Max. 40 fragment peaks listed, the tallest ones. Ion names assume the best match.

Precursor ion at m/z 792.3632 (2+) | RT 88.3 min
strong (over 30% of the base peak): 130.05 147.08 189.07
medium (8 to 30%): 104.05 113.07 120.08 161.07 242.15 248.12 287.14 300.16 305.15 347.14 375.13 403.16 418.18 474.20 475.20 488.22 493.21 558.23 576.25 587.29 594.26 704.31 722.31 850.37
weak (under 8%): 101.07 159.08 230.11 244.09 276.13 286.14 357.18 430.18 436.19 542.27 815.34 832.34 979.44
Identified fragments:
147.08 → y1
248.12 → y2
305.15 → y3
436.19 → y4
493.21 → y5
594.26 → y6
722.31 → y8
850.37 → y9
189.07 → b2
403.16 → b4
474.20 → b5
587.29 → b6
130.05 → y1-NH3
230.11 → y2-H2O
287.14 → y3-H2O
418.18 → y4-H2O
475.20 → y5-H2O
576.25 → y6-H2O
704.31 → y8-H2O
979.44 → y10-H2O
161.07 → a2
159.08 → internal TG
276.13 → internal FQ
286.14 → internal VDA
300.16 → internal DAL
347.14 → internal TGMG
101.07 → imm Q
104.05 → imm M
120.08 → imm F
Suggested sequence: GMVDALFQGATGMGTQ
Match probability: 99%
Precursor error: -0.1 ppm
Backbone bonds with an ion: 12 of 15
Specificity: one end was not made by the enzyme

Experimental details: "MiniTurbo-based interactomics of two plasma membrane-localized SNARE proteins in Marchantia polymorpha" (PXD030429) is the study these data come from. The sample under study is from Marchantia polymorpha. The peptides result from digestion with trypsin. Spectra from Q Exactive, fragmentation method HCD.